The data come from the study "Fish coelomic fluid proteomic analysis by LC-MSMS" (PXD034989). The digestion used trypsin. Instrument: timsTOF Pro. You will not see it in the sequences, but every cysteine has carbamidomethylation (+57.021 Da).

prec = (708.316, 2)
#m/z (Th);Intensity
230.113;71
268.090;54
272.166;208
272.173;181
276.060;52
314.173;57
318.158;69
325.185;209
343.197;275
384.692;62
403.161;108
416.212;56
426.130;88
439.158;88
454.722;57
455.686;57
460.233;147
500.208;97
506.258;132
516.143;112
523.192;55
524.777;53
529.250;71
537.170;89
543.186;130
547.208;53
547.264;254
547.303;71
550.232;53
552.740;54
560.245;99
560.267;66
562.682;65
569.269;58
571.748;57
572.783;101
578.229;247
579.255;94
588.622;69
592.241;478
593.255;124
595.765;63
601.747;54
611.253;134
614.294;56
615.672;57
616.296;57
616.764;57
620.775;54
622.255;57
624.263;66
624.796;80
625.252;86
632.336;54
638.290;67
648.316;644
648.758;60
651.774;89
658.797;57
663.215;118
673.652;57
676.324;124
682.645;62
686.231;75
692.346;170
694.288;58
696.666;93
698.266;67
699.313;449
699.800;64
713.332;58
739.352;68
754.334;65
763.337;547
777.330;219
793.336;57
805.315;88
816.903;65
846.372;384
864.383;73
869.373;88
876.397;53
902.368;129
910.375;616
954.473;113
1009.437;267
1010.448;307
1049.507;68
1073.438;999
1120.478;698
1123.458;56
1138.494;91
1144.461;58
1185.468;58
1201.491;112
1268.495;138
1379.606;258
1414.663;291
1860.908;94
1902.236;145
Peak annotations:
272.17  y2
460.23  y4
547.26  y5
648.32  y6
763.34  y7
910.38  y8
455.69  y8++
1073.44  y9
1201.49  y10
651.77  y11++
343.20  b3
506.26  b4
869.37  b7
1144.46  b10
529.25  y5-H2O
846.37  y8-CH4SO
1009.44  y9-CH4SO
592.24  y10-H2O++
325.19  b3-H2O
699.31  precursor-H2O++
699.80  precursor-NH3++
426.13  internal-YM[Oxidation]D
1010.45  y9-CH4SO iso1
Peptide call: LTQYM[Oxidation]DTSGMPR (confidence 99%)
Modifications: oxidation on M5
Chemical formula: C58H94N16O21S2
Order not fixed by the main ion series: G9-M10, P11-R12